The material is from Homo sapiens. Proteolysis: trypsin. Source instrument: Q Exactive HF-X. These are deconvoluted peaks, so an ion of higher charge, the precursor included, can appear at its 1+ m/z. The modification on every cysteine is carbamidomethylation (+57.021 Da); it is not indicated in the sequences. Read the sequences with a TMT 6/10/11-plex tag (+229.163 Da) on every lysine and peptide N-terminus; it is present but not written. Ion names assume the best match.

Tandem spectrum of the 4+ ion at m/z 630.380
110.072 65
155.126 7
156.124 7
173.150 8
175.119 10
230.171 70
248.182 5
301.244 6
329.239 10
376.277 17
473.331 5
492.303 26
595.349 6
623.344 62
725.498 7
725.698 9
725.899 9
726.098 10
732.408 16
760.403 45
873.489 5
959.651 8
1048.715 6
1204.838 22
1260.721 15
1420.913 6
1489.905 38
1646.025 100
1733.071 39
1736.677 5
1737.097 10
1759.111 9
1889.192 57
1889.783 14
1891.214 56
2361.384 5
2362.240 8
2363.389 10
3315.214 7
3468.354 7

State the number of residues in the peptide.
It has 13 residues.

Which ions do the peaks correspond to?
{"376.28": "y1 +K", "1204.84": "y4 +NKK", "1420.91": "y6 +TD", "1646.03": "y8 +PQ", "1759.11": "y9 +L", "329.24": "b1 +V", "492.30": "b2 +Y", "623.34": "b3 +M", "760.40": "b4 +H", "873.49": "b5 +L", "301.24": "a1", "595.35": "a3", "732.41": "a4", "110.07": "Imm-H", "230.17": "intact tag"}

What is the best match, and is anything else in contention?
1. VYMHLPQTDNKKK (secure)

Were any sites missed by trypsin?
The number of missed sites is 2: after K11 and K12.

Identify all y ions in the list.
y1, y4, y6, y8 and y9.

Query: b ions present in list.
b1, b2, b3, b4 and b5.